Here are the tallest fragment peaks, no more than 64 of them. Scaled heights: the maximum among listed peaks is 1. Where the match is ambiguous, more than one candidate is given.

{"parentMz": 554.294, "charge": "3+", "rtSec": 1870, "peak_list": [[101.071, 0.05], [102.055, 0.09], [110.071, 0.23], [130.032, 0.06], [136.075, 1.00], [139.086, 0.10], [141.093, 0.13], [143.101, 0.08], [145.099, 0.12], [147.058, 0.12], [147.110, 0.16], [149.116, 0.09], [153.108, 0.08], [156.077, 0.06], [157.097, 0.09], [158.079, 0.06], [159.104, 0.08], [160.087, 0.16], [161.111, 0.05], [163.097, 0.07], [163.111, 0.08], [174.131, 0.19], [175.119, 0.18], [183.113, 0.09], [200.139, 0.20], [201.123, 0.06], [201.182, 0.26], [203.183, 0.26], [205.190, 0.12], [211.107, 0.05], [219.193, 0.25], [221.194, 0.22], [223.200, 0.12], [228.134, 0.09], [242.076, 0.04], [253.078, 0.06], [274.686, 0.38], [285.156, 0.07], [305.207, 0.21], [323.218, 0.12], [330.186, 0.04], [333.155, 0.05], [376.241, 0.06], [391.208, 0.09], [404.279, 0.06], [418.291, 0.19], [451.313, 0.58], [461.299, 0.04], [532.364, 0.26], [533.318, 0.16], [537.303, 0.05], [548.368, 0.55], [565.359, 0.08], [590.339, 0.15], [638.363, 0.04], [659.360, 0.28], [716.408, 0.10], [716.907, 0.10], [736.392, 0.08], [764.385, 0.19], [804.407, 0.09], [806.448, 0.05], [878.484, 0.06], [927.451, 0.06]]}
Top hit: [iTRAQ8plex]-LDGC[Propionamide]YADPK[iTRAQ8plex]
Conf.: 90%
Calculated mass: 1659.8752 Da; Matched intensity: 39%; Backbone bonds with an ion: 7 of 8; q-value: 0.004; Protein match: Alpha-galactosidase (C7M84_008819, A0A3R7M4M2); Location: 266-274; Order not fixed by the main ion series: A6-D7
Peak annotations: Y immonium = 136.075 | y2^2+ = 274.686 | tag ion = 305.207 | b1 = 418.291 | y1 = 451.313 | b2 = 533.318 | y2 = 548.368 | b3 = 590.339 | y4-H2O = 716.408 | a4 = 736.392 | b4 = 764.385 | b5 = 927.451

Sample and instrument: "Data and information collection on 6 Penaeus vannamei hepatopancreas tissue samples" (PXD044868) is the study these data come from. Source organism: Penaeus vannamei. The sample: material: hepatopancreas; treatment: white spot syndrome virus infection; time: 12 h post infection. Protein cleavage by trypsin. Acquisition instrument: Q Exactive HF.